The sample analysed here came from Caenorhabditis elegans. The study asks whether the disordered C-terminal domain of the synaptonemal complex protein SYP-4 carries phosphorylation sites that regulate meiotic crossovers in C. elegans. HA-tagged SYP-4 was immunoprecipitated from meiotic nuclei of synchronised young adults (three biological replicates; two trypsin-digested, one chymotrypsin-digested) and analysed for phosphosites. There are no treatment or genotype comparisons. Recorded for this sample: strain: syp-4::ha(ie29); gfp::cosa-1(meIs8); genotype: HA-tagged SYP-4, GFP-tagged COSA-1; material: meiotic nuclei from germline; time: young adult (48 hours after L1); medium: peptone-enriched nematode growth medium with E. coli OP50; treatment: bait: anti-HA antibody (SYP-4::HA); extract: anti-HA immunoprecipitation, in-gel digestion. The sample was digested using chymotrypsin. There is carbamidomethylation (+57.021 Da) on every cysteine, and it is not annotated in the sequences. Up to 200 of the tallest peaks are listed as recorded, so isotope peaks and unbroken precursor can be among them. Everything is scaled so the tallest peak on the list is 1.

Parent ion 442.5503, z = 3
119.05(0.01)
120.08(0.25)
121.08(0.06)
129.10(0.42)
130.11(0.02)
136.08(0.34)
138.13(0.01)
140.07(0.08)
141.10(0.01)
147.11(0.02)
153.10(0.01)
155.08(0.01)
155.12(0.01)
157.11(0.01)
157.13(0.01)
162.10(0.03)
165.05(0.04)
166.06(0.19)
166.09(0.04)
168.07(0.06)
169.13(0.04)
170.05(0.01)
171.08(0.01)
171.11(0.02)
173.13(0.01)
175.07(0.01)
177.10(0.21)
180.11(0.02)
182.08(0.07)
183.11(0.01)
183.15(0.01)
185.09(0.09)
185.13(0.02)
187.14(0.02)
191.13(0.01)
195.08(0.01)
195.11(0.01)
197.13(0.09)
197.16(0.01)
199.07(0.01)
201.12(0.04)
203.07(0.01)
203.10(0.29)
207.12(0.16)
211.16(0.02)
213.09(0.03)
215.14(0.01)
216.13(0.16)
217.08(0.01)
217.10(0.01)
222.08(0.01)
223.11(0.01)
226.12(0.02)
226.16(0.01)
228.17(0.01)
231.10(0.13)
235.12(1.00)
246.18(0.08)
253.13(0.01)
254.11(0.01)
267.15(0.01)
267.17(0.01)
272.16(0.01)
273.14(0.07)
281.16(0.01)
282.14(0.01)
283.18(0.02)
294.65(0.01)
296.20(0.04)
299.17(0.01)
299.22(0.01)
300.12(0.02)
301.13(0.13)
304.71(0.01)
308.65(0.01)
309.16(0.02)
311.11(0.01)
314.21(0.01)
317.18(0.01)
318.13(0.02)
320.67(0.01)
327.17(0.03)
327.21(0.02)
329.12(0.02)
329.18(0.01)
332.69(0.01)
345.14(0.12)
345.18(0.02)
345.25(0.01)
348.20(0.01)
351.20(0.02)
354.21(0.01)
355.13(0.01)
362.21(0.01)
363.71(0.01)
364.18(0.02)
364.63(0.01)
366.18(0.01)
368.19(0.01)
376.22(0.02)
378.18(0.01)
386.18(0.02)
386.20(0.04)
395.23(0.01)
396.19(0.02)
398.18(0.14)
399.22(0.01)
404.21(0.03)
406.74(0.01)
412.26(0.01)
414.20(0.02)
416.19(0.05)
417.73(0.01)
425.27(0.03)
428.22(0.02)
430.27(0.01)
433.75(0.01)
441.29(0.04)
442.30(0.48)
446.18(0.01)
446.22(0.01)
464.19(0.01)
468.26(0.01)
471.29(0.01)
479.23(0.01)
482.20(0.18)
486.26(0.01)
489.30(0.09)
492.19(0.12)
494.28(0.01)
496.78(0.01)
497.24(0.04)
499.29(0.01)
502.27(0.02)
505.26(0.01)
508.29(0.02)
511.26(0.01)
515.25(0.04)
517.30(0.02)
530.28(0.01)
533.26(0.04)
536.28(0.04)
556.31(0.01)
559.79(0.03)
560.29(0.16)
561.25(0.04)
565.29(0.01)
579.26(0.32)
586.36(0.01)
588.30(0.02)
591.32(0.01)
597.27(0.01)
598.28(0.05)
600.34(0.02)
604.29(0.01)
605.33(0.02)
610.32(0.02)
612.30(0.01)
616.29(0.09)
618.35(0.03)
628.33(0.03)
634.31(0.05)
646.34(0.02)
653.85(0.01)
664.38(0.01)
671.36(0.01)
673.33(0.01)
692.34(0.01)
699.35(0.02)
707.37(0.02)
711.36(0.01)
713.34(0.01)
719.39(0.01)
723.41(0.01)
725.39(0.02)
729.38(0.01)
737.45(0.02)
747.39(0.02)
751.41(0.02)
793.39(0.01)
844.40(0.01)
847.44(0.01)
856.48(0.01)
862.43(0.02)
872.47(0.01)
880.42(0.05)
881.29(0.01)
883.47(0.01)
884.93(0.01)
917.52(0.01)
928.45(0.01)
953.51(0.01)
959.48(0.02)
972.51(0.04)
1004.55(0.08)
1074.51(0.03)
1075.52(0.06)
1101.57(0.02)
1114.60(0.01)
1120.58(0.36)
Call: TESKSTIPHYY, probability 0.99
Modifications: none; Theoretical neutral mass: 1324.6299 Da; Share of listed intensity explained: 25%; Backbone bonds with an ion: 9 of 10; Observed mass: 1324.629 Da
Assignments:
immonium Y 136.08
y1 182.08
a2 203.10
b2-H2O 213.09
b2 231.10
internal-KST-H2O 299.17
b3-H2O 300.12
b6-H2O^2 308.65
internal-KST 317.18
b3 318.13
internal-ESK-H2O 327.17
y2 345.14
internal-ESK 345.18
internal-IPH 348.20
internal-PHY 398.18
internal-STIP 399.22
internal-SKST 404.21
b4-H2O 428.22
internal-KSTI 430.27
b4 446.22
y3-H2O 464.19
y3 482.20
a5 505.26
b5-H2O 515.25
b5 533.26
y4-H2O 561.25
y4 579.26
y10-NH3^2 604.29
b6-H2O 616.29
b6 634.31
y5 692.34
a7 719.39
b7-H2O 729.38
b7 747.39
y6 793.39
y7 880.42